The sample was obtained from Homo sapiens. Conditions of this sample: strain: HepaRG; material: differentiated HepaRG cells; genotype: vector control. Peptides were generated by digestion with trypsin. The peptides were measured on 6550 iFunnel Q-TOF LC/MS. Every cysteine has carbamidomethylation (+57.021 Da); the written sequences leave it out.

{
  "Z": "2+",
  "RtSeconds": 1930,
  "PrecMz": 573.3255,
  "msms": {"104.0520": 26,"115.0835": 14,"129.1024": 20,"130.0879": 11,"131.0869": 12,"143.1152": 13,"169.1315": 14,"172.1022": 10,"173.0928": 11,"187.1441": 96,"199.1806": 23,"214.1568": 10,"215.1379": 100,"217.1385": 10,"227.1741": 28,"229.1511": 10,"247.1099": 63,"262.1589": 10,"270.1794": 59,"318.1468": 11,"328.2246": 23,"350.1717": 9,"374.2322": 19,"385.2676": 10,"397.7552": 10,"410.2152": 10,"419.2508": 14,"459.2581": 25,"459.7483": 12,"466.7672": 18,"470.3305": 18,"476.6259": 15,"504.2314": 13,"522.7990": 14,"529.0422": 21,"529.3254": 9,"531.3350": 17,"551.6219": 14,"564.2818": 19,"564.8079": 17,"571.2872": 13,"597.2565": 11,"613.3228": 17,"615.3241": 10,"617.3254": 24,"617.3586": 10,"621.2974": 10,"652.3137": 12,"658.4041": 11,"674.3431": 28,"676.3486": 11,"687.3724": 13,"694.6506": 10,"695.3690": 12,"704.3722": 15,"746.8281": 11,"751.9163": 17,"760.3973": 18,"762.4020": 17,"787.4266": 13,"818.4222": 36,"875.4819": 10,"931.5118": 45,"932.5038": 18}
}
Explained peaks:
470.3305,y_4
687.3724,y_6
818.4222,y_7
931.5118,y_8
522.7990,y_9^2
215.1379,b_2
328.2246,b_3
459.2581,b_4
129.1024,y_1-H2O
130.0879,y_1-NH3
187.1441,a_2
564.8079,parent-NH3^2
104.0520,imm M
Putative IDs:
* TILMCGPLIK	very strong, 99%
Molecular formula: C51H92N12O13S2
Calculated monoisotopic mass: 1144.6348 Da
Share of listed intensity explained: 36%
Bond coverage: 5 of 9
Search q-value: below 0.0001
Protein match: Proline-, glutamic acid- and leucine-rich protein 1 (PELP1, Q8IZL8)
Observed mass: 1144.636 Da
Stretches of unproven order: C5-G6, P7-K10